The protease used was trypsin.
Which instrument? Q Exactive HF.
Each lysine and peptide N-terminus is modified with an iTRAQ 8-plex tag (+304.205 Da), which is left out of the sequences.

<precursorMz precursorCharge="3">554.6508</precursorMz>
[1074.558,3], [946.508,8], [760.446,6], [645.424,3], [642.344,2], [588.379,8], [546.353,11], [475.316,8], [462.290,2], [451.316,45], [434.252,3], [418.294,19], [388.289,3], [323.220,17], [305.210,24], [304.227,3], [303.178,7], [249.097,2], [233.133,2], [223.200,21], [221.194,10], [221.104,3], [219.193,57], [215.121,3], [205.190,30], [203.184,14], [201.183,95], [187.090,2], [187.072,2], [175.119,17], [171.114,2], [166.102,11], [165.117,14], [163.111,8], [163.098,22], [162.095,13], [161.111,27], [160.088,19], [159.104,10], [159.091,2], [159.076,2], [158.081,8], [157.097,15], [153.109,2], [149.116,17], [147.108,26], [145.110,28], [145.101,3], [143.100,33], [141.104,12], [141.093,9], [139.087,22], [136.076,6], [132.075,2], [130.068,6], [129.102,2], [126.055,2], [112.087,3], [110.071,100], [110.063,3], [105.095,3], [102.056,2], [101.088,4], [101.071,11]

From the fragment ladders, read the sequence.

The precursor ion (m/z 554.6508, charge 3+) has a neutral mass of 1660.931 Da.

The b ions, taken from the N-terminus, build up from a proton (1.007):
b1 418.294: +417.287 = L/I with the terminal +304.21
b2 475.316: +57.022 = G
b3 546.353: +71.037 = A
b4 645.424: +99.071 = V
b5 760.446: +115.022 = D
b ion 946.508: +186.062 = a gap that could be W, or A + D, or E + G
b ion 1074.558: +128.050 = Q
From the final b ion to the full peptide (MH+, water subtracted): 569.37 = a gap that could be H + K(+304.21)

Partial sequence: LGAVD[gap 186.062]Q[gap 569.37]. L is written for L/I.

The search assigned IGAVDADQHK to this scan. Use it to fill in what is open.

186.062 = AD (calculated 186.064)
569.37 = HK[iTRAQ8plex] (calculated 569.359)
The whole peptide comes to 1660.936 Da, against 1660.931 measured.

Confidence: almost certain
Peak identities: 101.071 (immonium Q), 110.071 (immonium H), 305.210 (tag ion), 418.294 (b(1)), 451.316 (y(1)), 475.316 (b(2)), 546.353 (b(3)), 588.379 (y(2)), 645.424 (b(4)), 760.446 (b(5)), 946.508 (b(7)), 1074.558 (b(8))